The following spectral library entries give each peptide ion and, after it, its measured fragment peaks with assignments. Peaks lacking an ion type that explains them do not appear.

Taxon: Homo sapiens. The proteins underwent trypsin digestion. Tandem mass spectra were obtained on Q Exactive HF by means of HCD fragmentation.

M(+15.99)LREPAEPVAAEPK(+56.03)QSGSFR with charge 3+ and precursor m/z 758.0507
175.119 7 y1
197.129 9 b2-CH4SO
201.087 3 internal-AE
227.103 4 internal-EP
254.186 2 internal-PK(+56.03)-CO
268.166 11 internal-PVA
272.123 2 internal-AAE
282.181 5 internal-PK(+56.03)
313.187 3 internal-K(+56.03)Q
339.204 3 internal-PVAA
357.684 2 b6++
410.241 4 internal-PK(+56.03)Q
422.203 8 b7++
466.242 4 y4
468.245 3 internal-PVAAE
470.732 29 b8++
481.757 37 y8++
520.266 12 b9++
546.272 3 b4
553.274 11 y5
555.785 12 b10++
591.304 5 b11++
664.313 2 y6-NH3
681.334 12 y6
714.361 9 b6
779.405 7 b7-CH4SO
815.415 3 y15++
843.404 59 b7
865.454 6 y7
944.487 2 y8-H2O
945.480 3 y8-NH3
962.507 100 y8
975.531 3 b9-CH4SO
1011.529 4 a9
1039.527 10 b9
1046.570 2 b10-CH4SO
1073.544 2 y9-H2O
1091.550 15 y9
1110.560 7 b10
1117.607 2 b11-CH4SO
1162.589 15 y10
1181.604 6 b11
1233.625 14 y11
1246.644 8 b12-CH4SO
1282.648 2 a12
1310.644 11 b12
1429.741 2 y13
Confidence: fairly high

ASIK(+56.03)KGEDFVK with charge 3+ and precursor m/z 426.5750
120.081 32 imm F
129.103 70 y1-H2O
130.087 35 y1-NH3
131.082 39 a2
147.113 67 y1
159.077 25 b2
244.166 28 a3
246.183 13 y2
393.250 22 y3
503.783 100 y8++
508.280 11 y4
560.325 36 y9++
603.842 41 y10++
676.327 10 y6-H2O
694.344 56 y6
822.436 65 y7
1006.554 23 y8
Confidence: fairly high

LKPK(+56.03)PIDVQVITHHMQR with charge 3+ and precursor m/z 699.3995
175.119 16 y1
228.134 5 internal-VQ
242.186 7 b2
254.186 27 internal-PK(+56.03)-CO
282.182 56 internal-PK(+56.03)
303.178 4 y2
326.172 11 internal-PID
354.672 4 y5++
405.197 5 y6++
425.241 6 internal-PIDV
434.219 9 y3
553.298 7 internal-PIDVQ
571.279 20 y4
607.344 11 internal-PK(+56.03)PID
619.006 42 y15+++
624.834 7 y10++
652.370 7 internal-PIDVQV
661.704 5 y16+++
682.350 9 y11++
706.413 5 internal-PK(+56.03)PIDV
708.337 18 y5
787.418 100 y13++
809.385 31 y6
879.477 9 y14++
922.470 28 y7
928.005 25 y15++
1021.539 17 y8
1149.597 12 y9
1248.663 6 y10
1363.693 6 y11
1573.833 28 y13
Confidence: fairly high

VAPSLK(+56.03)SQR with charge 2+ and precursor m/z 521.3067
86.097 6 imm L/I
143.118 18 a2
157.098 5 internal-PS-CO
167.082 3 internal-PS-H2O
171.113 12 b2
175.120 5 y1
185.092 11 internal-PS
303.179 2 y2
390.211 10 y3
427.250 3 y7-H2O++
436.254 100 y7++
471.775 6 y8++
574.332 14 y4
687.417 17 y5
774.449 33 y6
871.501 33 y7
942.534 1 y8
Confidence: fairly high